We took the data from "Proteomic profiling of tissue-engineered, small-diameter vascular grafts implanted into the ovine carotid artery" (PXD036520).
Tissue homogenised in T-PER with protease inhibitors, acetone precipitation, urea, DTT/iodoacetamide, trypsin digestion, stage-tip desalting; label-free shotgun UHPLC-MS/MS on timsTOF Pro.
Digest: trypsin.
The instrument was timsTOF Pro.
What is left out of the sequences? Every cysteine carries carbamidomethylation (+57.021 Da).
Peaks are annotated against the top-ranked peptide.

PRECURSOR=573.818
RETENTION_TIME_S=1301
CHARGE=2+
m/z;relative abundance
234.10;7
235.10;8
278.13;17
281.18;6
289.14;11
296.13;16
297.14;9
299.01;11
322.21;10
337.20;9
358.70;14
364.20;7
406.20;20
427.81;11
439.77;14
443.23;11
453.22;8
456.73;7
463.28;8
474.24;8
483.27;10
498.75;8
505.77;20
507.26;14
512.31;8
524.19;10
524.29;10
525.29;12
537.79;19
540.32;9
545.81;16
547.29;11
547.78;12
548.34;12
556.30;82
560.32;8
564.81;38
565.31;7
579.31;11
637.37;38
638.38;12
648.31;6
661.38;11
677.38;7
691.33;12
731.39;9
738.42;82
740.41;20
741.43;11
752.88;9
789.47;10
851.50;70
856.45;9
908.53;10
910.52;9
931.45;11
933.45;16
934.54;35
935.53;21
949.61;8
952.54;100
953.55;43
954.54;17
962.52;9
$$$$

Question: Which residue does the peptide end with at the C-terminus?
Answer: Arginine, i.e. R.

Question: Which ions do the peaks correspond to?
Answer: 952.54 y(8), 738.42 y(6), 851.50 y(7), 564.81 p-H2O^2+, 637.37 y(5), 934.54 y(8)-H2O, 935.53 y(8)-NH3, 278.13 b(3)-H2O, 507.26 y(4)-NH3, 524.29 y(4), 565.31 p-NH3^2+

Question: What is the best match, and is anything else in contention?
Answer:
1. GHTLTLTFTR (prob. 99%)